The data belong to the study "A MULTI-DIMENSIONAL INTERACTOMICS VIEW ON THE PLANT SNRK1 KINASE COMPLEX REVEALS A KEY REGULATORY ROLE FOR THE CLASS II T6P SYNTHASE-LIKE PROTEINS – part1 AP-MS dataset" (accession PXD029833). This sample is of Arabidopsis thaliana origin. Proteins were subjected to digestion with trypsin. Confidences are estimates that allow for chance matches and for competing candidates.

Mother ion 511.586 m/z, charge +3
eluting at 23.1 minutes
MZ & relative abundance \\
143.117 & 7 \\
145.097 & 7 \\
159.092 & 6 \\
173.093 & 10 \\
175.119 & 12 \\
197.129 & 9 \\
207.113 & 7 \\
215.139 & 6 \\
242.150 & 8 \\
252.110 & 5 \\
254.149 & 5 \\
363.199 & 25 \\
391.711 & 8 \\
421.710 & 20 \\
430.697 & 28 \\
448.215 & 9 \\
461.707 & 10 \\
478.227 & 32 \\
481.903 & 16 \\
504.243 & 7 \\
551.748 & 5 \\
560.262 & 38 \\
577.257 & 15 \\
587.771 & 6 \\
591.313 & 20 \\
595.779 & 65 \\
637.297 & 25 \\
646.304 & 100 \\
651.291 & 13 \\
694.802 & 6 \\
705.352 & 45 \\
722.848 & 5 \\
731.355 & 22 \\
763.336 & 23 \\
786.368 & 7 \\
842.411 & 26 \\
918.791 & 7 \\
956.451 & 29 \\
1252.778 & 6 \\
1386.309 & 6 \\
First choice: AGLTAYNHNLDTSR
Certainty: 0.99
Other possibilities: nothing close
Calculated mass: 1531.7379 Da; Measured neutral mass: 1531.736 Da; Order not fixed by the main ion series: G2-L3, T12-S13
Annotated peaks: 646.304: y11++; 595.779: y10++; 705.352: y6; 560.262: y9++; 478.227: y4; 956.451: y8; 842.411: y7; 637.297: y11-H2O++; 363.199: y3; 731.355: y13++; 591.313: y5; 421.710: y7++; 175.119: y1; 173.093: int TA; 197.129: int LT-H2O; 242.150: b3; 145.097: int TA-CO; 215.139: int LT; 722.848: y13-NH3++; 551.748: y9-NH3++; 252.110: int NH